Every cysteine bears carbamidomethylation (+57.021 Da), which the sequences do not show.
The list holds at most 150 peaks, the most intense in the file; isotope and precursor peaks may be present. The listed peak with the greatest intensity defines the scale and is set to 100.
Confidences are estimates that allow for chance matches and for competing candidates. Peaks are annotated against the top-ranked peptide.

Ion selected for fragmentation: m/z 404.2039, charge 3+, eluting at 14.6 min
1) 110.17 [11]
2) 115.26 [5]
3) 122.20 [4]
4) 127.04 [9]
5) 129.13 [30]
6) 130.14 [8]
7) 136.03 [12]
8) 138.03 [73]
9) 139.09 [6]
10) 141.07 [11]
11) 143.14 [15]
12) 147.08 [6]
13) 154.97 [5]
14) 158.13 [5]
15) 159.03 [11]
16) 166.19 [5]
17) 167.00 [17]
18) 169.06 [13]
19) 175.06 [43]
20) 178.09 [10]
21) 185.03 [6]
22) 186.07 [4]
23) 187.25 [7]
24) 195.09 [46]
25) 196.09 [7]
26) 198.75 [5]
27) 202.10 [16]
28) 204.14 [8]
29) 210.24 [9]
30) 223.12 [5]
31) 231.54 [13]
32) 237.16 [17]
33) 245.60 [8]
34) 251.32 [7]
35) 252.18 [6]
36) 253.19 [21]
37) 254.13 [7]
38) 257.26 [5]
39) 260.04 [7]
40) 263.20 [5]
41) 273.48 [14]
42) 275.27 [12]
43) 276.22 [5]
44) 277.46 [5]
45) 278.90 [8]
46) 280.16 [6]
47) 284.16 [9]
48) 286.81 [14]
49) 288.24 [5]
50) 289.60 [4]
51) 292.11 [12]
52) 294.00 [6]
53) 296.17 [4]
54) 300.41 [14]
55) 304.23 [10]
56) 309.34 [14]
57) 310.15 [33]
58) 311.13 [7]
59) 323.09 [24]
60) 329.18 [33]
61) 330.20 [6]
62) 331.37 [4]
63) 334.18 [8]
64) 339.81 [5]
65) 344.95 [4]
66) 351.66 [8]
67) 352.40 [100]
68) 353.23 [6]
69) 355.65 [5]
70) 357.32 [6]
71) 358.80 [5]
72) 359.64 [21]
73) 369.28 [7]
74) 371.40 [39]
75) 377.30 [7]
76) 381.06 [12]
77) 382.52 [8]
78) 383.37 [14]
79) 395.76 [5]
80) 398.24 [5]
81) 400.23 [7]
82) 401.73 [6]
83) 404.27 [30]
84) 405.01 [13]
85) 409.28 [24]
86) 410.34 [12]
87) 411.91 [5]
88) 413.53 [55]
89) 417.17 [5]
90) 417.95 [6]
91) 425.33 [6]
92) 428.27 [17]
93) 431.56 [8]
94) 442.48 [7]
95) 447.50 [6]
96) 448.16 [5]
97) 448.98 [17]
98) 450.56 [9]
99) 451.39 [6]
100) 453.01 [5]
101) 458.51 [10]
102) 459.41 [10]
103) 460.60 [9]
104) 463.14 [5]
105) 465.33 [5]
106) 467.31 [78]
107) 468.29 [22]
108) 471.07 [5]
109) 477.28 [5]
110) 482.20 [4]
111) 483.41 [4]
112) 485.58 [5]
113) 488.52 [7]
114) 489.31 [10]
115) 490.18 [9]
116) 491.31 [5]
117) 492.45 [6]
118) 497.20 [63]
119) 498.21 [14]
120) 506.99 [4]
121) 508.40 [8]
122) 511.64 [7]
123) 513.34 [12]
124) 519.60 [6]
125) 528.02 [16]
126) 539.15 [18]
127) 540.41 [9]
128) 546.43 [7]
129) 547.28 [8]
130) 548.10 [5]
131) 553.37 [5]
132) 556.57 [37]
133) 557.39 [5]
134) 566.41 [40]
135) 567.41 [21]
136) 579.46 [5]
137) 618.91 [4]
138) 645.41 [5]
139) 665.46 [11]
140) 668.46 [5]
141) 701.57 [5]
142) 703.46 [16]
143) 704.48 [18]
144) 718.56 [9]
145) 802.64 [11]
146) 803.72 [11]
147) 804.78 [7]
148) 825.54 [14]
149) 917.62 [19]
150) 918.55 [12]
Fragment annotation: 352.40 -> y5 2+, 467.31 -> y3, 175.06 -> y1, 566.41 -> y4, 371.40 -> y9 3+, 556.57 -> y9 2+, 409.28 -> b4, 468.29 -> y3 M+1, 917.62 -> y7, 528.02 -> y8 2+, 703.46 -> y5, 918.55 -> y7 M+1, 136.03 -> Y immonium, 110.17 -> H immonium, 304.23 -> y2, 508.40 -> b5, 645.41 -> b6
Shortlist:
  VGHDVHVYER | confident
PTMs: none; Elemental formula: C53H79N17O16; Precursor error: +0.7 ppm; Intensity explained: 26%; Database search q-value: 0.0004; Neutral mass: 1209.590 Da; Order not shown by the fragments: none

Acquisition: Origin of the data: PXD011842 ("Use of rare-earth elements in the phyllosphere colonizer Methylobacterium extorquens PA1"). The sample material stems from Methylorubrum extorquens PA1. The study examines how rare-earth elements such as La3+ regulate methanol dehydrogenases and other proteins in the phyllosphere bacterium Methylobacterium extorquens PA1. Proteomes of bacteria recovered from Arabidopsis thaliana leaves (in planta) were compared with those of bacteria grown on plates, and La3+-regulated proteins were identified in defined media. Digestion: trypsin. MS instrument: Orbitrap Fusion | fragmentation: HCD. Expect fragment mass errors of up to 0.5 m/z.